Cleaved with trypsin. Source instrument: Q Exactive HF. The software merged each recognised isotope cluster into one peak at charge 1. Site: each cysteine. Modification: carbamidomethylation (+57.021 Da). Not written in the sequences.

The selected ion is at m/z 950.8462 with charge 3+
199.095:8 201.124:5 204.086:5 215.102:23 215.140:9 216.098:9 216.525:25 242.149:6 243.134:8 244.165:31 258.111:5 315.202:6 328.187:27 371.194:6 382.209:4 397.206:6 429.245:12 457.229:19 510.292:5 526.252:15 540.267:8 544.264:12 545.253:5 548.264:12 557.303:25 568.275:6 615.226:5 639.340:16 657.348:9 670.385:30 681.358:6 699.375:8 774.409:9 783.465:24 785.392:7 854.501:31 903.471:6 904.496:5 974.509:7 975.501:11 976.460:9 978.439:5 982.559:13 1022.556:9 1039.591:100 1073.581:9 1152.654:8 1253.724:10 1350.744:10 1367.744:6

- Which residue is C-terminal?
  It is lysine (K).

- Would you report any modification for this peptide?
  No modifications to list.

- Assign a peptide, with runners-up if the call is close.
  1. DVIESLQSQLQELNTLGQALIQNAPK (99%)

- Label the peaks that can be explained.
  [(244.165, "y2"), (315.202, "y3"), (429.245, "y4"), (557.303, "y5"), (670.385, "y6"), (783.465, "y7"), (854.501, "y8"), (982.559, "y9"), (1039.591, "y10"), (1152.654, "y11"), (1253.724, "y12"), (1367.744, "y13"), (215.102, "b2"), (328.187, "b3"), (457.229, "b4"), (544.264, "b5"), (657.348, "b6"), (785.392, "b7"), (540.267, "y5-NH3"), (1022.556, "y10-NH3"), (1350.744, "y13-NH3"), (526.252, "b5-H2O"), (639.340, "b6-H2O"), (201.124, "internal-SL"), (215.140, "internal-TL"), (216.098, "internal-QS"), (242.149, "internal-LQ"), (243.134, "internal-IE"), (371.194, "internal-LQE")]

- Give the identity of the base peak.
  The annotation at m/z 1039.591 is y10, which stands for the last 10 residues (GQALIQNAPK), charge 1+.

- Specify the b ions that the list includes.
  b2, b3, b4, b5, b6 and b7.